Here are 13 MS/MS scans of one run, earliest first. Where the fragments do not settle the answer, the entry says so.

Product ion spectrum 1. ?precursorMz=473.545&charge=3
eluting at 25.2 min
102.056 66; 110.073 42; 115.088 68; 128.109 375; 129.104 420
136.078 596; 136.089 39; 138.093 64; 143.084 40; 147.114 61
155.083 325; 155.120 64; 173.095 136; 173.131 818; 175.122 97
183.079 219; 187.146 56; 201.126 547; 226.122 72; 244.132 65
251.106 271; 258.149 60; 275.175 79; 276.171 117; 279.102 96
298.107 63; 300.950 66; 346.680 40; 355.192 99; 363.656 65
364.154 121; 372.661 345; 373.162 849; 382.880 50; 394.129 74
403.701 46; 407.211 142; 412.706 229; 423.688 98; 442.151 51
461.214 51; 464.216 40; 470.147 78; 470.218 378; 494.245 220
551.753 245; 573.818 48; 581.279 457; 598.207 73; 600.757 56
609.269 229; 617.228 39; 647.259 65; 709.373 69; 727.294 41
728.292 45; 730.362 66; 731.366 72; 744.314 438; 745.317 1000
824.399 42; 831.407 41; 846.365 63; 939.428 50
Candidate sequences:
1. EADYDDKSSMTR picked at isotope +1 (99%)
Labelled peaks: 136.078 = immonium Y, 581.279 = y5, 470.218 = y8^2+, 551.753 = y9^2+, 412.706 = y7^2+, 609.269 = y10^2+, 494.245 = y4, 183.079 = b2-18, 407.211 = y3, 173.095 = a2, 276.171 = y2, 355.192 = y6^2+, 175.122 = y1, 394.129 = DYD internal, 709.373 = y6, 102.056 = a1, 298.107 = b3-18, 600.757 = y10-17^2+, 461.214 = y8-18^2+, 939.428 = y8, 403.701 = y7-18^2+, 824.399 = y7, 346.680 = y6-17^2+

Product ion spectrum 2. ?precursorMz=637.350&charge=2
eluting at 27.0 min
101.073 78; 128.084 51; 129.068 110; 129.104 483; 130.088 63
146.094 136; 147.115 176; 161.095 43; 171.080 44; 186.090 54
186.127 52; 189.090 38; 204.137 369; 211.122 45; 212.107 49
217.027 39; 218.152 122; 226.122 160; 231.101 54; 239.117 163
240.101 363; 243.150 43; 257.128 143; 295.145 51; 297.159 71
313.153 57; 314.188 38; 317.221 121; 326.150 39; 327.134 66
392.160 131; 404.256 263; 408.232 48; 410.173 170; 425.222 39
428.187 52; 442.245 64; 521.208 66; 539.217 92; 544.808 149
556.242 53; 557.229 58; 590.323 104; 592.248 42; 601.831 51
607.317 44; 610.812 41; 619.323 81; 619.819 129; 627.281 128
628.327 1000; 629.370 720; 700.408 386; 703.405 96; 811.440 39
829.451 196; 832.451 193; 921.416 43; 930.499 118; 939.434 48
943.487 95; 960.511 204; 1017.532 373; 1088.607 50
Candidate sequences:
1. ANKQELADSVAK (75%)
Labelled peaks: 129.104 = y1-18, 404.256 = y4, 960.511 = y9, 832.451 = y8, 147.115 = y1, 544.808 = y10^2+, 218.152 = y2, 317.221 = y3, 590.323 = y6, 703.405 = y7, 943.487 = y9-17, 101.073 = immonium Q, 297.159 = b3-17, 442.245 = b4, 130.088 = y1-17, 186.090 = b2, 601.831 = y11^2+, 1088.607 = y10, 425.222 = b4-17, 314.188 = b3

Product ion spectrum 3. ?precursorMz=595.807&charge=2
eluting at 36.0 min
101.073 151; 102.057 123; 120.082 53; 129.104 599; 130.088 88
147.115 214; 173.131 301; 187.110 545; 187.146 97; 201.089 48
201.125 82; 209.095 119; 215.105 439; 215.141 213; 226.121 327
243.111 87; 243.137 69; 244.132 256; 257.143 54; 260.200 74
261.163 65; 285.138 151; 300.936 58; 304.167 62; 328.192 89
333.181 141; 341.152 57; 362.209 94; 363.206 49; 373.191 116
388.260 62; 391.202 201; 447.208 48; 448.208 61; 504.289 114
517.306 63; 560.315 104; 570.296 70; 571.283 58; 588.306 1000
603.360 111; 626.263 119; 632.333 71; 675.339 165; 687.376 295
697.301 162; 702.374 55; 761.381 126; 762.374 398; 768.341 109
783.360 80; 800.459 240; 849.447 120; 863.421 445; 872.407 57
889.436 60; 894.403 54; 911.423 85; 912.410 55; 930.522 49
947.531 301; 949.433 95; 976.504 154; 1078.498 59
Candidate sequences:
1. DVITSN[Deamidated]GENLK (95%)
Taxon: Leuconostoc gelidum
Labelled peaks: 129.104 = y1-18, 187.110 = a2, 863.421 = y8, 215.105 = b2, 762.374 = y7, 147.115 = y1, 675.339 = y6, 976.504 = y9, 102.057 = immonium E, 560.315 = y5, 328.192 = b3, 130.088 = y1-17, 260.200 = y2

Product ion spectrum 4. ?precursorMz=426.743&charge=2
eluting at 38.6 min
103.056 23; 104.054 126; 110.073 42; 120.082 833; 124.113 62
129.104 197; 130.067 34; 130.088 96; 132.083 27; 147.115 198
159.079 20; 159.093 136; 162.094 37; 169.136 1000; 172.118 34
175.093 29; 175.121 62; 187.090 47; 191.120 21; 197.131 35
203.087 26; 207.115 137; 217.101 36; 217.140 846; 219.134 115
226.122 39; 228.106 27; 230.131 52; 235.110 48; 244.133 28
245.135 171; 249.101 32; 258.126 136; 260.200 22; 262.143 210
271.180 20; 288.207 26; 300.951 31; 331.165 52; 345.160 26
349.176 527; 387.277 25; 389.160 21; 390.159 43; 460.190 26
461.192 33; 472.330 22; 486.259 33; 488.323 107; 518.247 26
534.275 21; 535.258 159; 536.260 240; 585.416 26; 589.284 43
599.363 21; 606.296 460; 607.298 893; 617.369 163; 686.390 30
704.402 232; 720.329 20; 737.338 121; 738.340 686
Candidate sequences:
1. FSETVLR picked at isotope +1 (95%)
Taxon: Leuconostoc gelidum
Labelled peaks: 120.082 = immonium F, 704.402 = y6, 617.369 = y5, 207.115 = a2, 488.323 = y4, 175.121 = y1, 235.110 = b2, 217.101 = b2-18, 686.390 = y6-18, 288.207 = y2, 387.277 = y3, 599.363 = y5-18, 271.180 = y2-17

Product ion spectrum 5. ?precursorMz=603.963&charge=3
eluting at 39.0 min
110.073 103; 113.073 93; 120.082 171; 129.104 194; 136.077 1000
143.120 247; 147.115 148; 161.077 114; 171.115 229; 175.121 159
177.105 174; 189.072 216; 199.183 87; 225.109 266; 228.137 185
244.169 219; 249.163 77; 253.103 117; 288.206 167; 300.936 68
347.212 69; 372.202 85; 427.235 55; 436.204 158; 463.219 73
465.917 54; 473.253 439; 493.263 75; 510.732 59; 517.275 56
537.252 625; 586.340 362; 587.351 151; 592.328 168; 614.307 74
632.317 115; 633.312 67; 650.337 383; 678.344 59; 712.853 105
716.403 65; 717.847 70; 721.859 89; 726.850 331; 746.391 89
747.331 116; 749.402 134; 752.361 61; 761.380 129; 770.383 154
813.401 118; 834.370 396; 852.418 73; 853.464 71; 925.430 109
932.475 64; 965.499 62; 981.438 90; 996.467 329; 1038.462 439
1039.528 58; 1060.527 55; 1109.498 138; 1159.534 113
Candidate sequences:
1. LNQHVMSDAYLTNM[Oxidation]R picked at isotope +1 (99%)
Labelled peaks: 136.077 = immonium Y, 537.252 = y4, 473.253 = y4-64, 650.337 = y5, 586.340 = y5-64, 996.467 = b9, 228.137 = b2, 592.328 = b5, 175.121 = y1, 436.204 = y3, 749.402 = y6-64, 813.401 = y6, 1159.534 = b10, 925.430 = b8, 110.073 = immonium H, 372.202 = y3-64, 493.263 = b4, 463.219 = b8^2+, 633.312 = y5-17

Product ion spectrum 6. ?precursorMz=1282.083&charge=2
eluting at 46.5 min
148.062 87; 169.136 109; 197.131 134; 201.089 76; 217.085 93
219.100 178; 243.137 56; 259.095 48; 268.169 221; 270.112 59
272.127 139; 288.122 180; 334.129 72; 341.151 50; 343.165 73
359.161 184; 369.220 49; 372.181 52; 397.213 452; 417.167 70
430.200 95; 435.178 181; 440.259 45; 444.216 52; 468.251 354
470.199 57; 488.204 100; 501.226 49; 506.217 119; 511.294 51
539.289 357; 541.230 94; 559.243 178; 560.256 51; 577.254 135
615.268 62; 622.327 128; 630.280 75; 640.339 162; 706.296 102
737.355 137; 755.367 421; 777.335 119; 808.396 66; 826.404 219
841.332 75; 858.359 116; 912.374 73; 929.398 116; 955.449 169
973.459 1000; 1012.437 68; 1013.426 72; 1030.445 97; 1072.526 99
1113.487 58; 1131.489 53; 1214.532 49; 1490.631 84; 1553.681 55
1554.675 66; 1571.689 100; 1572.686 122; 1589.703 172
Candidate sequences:
1. LEEENGGEATTTEEVPVAEAATDAE picked at isotope +1 (99%)
Taxon: Leuconostoc gelidum
Labelled peaks: 973.459 = y10, 397.213 = PVAE internal, 539.289 = PVAEAA internal, 468.251 = PVAEA internal, 268.169 = PVA internal, 359.161 = GEAT internal, 435.178 = y4, 288.122 = ATD internal, 559.243 = y6-18, 219.100 = y2, 1589.703 = b15, 955.449 = y10-18, 272.127 = AEA internal, 577.254 = y6, 197.131 = VP internal, 1572.686 = b15-17, 506.217 = y5, 777.335 = y8, 858.359 = b8, 929.398 = b9, 169.136 = VP-28 internal, 706.296 = y7, 488.204 = y5-18, 1571.689 = b15-18, 1072.526 = y11, 1030.445 = b10, 217.085 = TD internal, 148.062 = y1, 1490.631 = b14, 201.089 = y2-18, 841.332 = b8-17, 912.374 = b9-17, 343.165 = AEAA internal, 334.129 = y3, 1013.426 = b10-17, 417.167 = y4-18, 1012.437 = b10-18, 615.268 = b5, 270.112 = ATD-18 internal, 1113.487 = b11-18, 243.137 = b2, 1131.489 = b11, 372.181 = b3, 1214.532 = b12-18, 501.226 = b4, 259.095 = EE internal

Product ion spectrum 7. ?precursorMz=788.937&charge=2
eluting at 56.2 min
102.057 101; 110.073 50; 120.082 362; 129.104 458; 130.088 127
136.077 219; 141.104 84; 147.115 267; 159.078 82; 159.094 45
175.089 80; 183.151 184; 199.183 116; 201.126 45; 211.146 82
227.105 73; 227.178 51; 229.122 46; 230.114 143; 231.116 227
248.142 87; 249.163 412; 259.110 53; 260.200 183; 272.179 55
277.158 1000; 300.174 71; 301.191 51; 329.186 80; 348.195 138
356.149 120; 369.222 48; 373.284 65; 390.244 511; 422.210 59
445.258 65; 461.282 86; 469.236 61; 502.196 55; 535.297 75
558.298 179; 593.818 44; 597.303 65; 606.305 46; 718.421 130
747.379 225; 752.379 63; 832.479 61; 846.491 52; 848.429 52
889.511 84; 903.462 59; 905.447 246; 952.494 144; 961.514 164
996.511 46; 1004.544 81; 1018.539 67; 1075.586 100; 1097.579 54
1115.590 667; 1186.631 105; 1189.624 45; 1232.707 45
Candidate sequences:
1. LYLAPIGTPDISGMK picked at isotope +1 (99%)
Taxon: Leuconostoc gelidum
Labelled peaks: 277.158 = b2, 1115.590 = y11, 390.244 = b3, 129.104 = y1-18, 249.163 = a2, 147.115 = y1, 905.447 = y9, 747.379 = y7, 136.077 = immonium Y, 183.151 = PI-28 internal, 558.298 = y11^2+, 348.195 = YLA internal, 130.088 = y1-17, 1186.631 = y12, 461.282 = b4, 211.146 = PI internal, 159.078 = GT internal, 535.297 = y5, 1018.539 = y10, 422.210 = y4, 1097.579 = y11-18, 848.429 = y8, 229.122 = DI internal, 201.126 = IS internal, 593.818 = y12^2+

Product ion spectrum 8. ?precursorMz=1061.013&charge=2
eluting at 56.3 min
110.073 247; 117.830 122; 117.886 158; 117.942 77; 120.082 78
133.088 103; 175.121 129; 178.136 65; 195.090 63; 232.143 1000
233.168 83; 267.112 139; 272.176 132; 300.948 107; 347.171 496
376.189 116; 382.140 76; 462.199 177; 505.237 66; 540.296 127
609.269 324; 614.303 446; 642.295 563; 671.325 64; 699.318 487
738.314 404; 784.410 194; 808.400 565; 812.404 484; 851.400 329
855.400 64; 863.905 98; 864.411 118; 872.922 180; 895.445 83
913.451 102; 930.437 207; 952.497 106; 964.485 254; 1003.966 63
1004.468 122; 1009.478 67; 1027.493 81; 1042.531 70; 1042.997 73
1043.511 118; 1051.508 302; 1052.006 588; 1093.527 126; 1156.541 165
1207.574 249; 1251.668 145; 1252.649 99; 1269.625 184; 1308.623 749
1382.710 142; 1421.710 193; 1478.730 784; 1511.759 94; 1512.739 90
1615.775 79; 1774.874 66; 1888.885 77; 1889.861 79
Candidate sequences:
1. LFDEHGITNEIIEFDDGR picked at isotope +1 (99%)
Taxon: Leuconostoc gelidum
Labelled peaks: 232.143 = y2, 1478.730 = y13, 1308.623 = y11, 1052.006 = parent-17^2+, 808.400 = y14^2+, 642.295 = b5, 347.171 = y3, 699.318 = b6, 812.404 = b7, 614.303 = a5, 738.314 = y6, 851.400 = y7, 609.269 = y5, 1051.508 = parent-18^2+, 964.485 = y8, 1207.574 = y10, 110.073 = immonium H, 930.437 = y16^2+, 784.410 = a7, 1421.710 = y12, 1269.625 = b11, 872.922 = y15^2+, 462.199 = y4, 1156.541 = b10, 1382.710 = b12, 267.112 = EH internal, 175.121 = y1, 1093.527 = y9, 1004.468 = y17^2+ iso1, 864.411 = y15-17^2+, 376.189 = b3, 913.451 = b8, 1511.759 = b13, 233.168 = a2, 895.445 = b8-18, 1027.493 = b9, 120.082 = immonium F, 1888.885 = b16, 382.140 = DEH internal, 1009.478 = b9-18, 505.237 = b4, 671.325 = a6, 195.090 = HG internal, 1003.966 = y17^2+

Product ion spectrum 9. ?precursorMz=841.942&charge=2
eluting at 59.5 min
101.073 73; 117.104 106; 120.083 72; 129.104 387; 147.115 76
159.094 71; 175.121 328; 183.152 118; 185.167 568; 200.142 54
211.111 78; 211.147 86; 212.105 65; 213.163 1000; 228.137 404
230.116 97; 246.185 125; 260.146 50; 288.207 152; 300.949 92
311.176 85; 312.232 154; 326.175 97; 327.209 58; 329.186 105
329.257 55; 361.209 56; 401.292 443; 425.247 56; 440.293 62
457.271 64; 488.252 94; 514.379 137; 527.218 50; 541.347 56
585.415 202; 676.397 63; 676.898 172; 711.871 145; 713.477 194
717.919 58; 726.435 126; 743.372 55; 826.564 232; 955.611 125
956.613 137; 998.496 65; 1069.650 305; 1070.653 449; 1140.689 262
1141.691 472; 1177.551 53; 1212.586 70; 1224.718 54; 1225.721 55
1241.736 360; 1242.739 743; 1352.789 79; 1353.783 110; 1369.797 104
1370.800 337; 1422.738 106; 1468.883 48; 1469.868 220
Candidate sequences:
1. KMPLDVDFDFIDVK picked at isotope +1 (80%)
Labelled peaks: 129.104 = y1-18, 711.871 = y12^2+, 246.185 = y2, 1422.738 = y12, 147.115 = y1, 120.083 = immonium F, 1212.586 = y10, 998.496 = y8, 457.271 = y4-17, 361.209 = y3, 260.146 = b2

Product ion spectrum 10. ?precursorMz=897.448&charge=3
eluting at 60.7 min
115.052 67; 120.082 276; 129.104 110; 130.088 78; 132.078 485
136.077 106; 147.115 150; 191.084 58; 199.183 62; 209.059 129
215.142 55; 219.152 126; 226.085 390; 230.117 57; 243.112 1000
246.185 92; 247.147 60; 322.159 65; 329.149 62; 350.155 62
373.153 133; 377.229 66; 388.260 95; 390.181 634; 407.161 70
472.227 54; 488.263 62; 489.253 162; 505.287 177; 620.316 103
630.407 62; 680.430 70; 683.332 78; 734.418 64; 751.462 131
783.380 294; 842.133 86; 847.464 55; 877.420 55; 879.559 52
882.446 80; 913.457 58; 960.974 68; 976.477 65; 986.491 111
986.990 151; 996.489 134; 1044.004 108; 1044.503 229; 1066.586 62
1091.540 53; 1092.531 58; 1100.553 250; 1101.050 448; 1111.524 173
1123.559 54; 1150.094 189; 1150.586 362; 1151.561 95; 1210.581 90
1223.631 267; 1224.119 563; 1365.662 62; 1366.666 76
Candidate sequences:
1. NQFVLDFSREEIVDNVYDQMVK picked at isotope +2 (99%)
Taxon: Leuconostoc gelidum
Labelled peaks: 243.112 = b2, 390.181 = b3, 1101.050 = y18^2+ iso1, 226.085 = b2-17, 783.380 = y6, 120.082 = immonium F, 1100.553 = y18^2+, 1044.503 = y17^2+ iso1, 505.287 = y4, 1111.524 = y9, 489.253 = b4, 986.990 = y16^2+ iso1, 147.115 = y1, 996.489 = y8, 373.153 = b3-17, 219.152 = FV-28 internal, 986.491 = y16^2+, 129.104 = y1-18, 1044.004 = y17^2+, 136.077 = immonium Y, 620.316 = y5, 246.185 = y2, 882.446 = y7, 130.088 = y1-17, 683.332 = b11^2+, 1366.666 = b11 iso1, 407.161 = YDQ internal, 377.229 = y3, 329.149 = VDN internal, 488.263 = y4-17, 1365.662 = b11, 247.147 = FV internal, 1092.531 = b18^2+, 472.227 = b4-17, 1091.540 = y18-18^2+

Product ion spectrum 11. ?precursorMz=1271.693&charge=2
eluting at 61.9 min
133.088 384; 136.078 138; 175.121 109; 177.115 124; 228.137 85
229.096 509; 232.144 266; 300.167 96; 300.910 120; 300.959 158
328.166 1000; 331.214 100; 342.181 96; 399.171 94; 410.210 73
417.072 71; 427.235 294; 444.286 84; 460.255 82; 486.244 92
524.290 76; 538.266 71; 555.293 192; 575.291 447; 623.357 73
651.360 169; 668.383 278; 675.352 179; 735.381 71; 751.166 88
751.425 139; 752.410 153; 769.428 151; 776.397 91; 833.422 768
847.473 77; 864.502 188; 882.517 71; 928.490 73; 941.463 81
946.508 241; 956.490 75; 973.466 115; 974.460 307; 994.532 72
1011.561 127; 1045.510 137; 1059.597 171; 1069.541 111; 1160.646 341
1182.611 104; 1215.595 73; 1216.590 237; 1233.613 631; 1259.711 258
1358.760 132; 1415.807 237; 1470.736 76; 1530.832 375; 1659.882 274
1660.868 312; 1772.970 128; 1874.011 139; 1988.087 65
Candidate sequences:
1. NNVVQLTLEN[Deamidated]GVVTLIGTSQEVGR picked at isotope +1 (90%)
Taxon: Leuconostoc gelidum
Labelled peaks: 328.166 = b3, 833.422 = y8, 229.096 = b2, 1530.832 = y15, 1160.646 = y11, 427.235 = b4, 668.383 = b6, 1659.882 = y16, 232.144 = y2, 1259.711 = y12, 946.508 = y9, 1415.807 = y14, 555.293 = b5, 864.502 = b8-18, 675.352 = y6, 1059.597 = y10, 651.360 = b6-17, 752.410 = b7-17, 769.428 = b7, 751.425 = b7-18, 1874.011 = y18, 1772.970 = y17, 1011.561 = b9, 175.121 = y1, 331.214 = y3, 300.167 = a3, 776.397 = y7, 228.137 = VQ internal, 460.255 = y4, 928.490 = y9-18, 410.210 = b4-17, 994.532 = b9-17, 882.517 = b8, 538.266 = b5-17

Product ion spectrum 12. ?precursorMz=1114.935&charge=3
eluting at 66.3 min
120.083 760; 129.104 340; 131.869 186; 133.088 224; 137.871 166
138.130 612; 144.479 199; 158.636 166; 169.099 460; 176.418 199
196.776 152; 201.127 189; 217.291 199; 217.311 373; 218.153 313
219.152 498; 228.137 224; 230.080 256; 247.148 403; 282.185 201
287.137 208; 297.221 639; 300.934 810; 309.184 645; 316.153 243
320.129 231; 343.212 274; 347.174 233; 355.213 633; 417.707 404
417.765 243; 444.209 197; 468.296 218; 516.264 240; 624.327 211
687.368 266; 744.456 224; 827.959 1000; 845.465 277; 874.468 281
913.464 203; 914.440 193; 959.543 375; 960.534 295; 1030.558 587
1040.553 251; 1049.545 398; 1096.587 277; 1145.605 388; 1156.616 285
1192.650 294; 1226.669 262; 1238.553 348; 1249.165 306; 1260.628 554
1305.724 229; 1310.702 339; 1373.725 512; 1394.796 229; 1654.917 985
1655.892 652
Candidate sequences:
1. VFAGATNALNATINN[Deamidated]LTPALLDDASQYLIHAK picked at isotope +1 (50%)
2. VFAGATNALNATIN[Deamidated]NLTPALLDDASQYLIHAK picked at isotope +1 (40%)
Taxon: Leuconostoc gelidum
Labelled peaks, assuming the first: 827.959 = y15^2+, 1654.917 = y15, 120.083 = immonium F, 355.213 = y3, 1030.558 = y9, 1260.628 = y11, 1373.725 = y12, 219.152 = a2, 247.148 = b2, 1049.545 = y19^2+, 1145.605 = y10, 959.543 = y8, 129.104 = y1-18, 218.153 = y2, 1249.165 = y23^2+, 1156.616 = y21^2+, 845.465 = b9, 687.368 = y12^2+, 1226.669 = b13-18, 1040.553 = y19-18^2+, 347.174 = FAGA internal, 1305.724 = y24^2+, 744.456 = y6, 468.296 = y4, 287.137 = ATN internal, 282.185 = PAL internal, 201.127 = y2-17

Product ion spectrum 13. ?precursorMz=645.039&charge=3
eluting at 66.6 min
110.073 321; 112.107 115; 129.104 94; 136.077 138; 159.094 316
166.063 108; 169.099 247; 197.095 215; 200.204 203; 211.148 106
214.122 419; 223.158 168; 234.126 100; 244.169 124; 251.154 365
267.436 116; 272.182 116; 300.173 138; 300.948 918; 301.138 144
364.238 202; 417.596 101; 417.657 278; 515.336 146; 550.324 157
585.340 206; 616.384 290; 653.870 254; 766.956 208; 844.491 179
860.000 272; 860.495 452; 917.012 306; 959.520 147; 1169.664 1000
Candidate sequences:
1. VNWILHPLDDLTNILR picked at isotope +1 (99%)
Labelled peaks: 1169.664 = y10, 860.495 = b7, 214.122 = b2, 251.154 = LH internal, 110.073 = immonium H, 159.094 = immonium W, 917.012 = y15^2+, 616.384 = y5, 860.000 = y14^2+, 653.870 = y11^2+, 197.095 = b2-17, 766.956 = y13^2+, 585.340 = y10^2+, 364.238 = ILH internal, 844.491 = y7, 223.158 = LH-28 internal, 550.324 = WILH internal, 959.520 = y8, 515.336 = y4, 300.173 = WI internal, 211.148 = PL internal

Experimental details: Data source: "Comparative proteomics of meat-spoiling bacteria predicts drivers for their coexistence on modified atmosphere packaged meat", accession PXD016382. Cells lysed in 8 M urea by bead beating, reduced (DTT), alkylated (chloroacetamide), trypsin digested, desalted; nanoLC C18 50 min gradient on Q Exactive HF-X, DDA, HCD, positive mode, label-free quantification. Conditions of this sample: material: bacterial cells; medium: meat simulation medium; time: exponential growth phase. enzyme=trypsin. Instrument: Q Exactive HF-X, HCD.